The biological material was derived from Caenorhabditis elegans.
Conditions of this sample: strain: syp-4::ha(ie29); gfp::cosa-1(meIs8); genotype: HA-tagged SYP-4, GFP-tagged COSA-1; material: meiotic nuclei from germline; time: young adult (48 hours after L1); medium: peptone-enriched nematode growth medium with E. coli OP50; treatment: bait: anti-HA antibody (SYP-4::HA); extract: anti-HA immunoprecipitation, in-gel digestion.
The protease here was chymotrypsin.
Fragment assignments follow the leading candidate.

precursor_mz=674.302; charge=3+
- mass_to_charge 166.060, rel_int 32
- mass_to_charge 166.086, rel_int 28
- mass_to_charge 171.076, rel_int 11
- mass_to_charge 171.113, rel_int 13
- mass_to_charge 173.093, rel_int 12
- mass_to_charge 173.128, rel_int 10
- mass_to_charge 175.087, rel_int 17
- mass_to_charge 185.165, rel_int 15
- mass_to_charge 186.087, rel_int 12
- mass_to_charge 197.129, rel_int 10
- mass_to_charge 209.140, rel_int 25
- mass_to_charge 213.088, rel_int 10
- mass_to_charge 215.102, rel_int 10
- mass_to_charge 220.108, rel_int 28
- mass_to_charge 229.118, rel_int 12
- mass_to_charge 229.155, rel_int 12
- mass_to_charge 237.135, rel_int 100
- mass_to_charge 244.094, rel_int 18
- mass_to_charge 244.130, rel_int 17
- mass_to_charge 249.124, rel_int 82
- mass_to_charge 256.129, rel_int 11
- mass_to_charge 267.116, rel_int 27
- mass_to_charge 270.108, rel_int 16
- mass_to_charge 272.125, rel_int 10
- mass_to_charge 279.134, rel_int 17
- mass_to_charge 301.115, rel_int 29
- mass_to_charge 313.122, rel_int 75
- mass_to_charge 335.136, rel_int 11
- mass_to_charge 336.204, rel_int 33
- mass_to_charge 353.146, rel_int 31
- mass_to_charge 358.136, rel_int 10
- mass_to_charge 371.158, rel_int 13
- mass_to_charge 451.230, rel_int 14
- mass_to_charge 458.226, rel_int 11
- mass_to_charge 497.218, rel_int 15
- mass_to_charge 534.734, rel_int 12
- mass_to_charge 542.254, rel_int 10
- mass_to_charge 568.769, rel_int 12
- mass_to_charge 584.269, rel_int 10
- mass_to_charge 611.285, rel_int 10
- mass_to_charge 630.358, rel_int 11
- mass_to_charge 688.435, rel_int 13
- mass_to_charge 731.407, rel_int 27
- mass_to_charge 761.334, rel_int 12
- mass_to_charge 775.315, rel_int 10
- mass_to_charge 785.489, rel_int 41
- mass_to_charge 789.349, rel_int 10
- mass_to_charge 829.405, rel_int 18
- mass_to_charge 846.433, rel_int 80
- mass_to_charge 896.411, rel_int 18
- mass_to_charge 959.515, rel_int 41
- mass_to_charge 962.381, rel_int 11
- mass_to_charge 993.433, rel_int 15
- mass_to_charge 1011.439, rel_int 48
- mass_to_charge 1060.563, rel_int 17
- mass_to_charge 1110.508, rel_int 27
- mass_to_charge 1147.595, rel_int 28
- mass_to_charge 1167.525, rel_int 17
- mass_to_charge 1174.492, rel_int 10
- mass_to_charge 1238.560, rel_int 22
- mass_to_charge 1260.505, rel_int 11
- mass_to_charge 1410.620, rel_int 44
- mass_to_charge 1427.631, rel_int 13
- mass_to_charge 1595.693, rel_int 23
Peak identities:
166.09 y1 +F
313.12 y2 +M[Oxidation]
611.29 y5 +QGI
237.14 b2 +VH
336.20 b3 +V
451.23 b4 +D
896.41 b8
1011.44 b9 +D
1110.51 b10 +V
1167.53 b11 +G
584.27 b11++
1238.56 b12 +A
1410.62 b14 +GD
1595.69 b16 +QG
249.12 y2-CH4SO
993.43 b9-H2O
497.22 b9-H2O++
789.35 b16-H2O++
209.14 a2
186.09 int. GAG
244.09 int. AGD
272.13 int. DVG
301.12 int. GDQ
358.14 int. GDQG
458.23 int. VDKD
Rank 1: VHVDKDSDDVGAGDQGIM[Oxidation]F
Match confidence: 0.99
Alternatives: nothing close
Modified residues: oxidation on M18
Matched intensity: 50%
Neutral mass: 2019.884 Da
Cleavage: one end was not made by the enzyme
Order not shown by the fragments: V1-H2, K5-D8, G13-D14, Q15-G16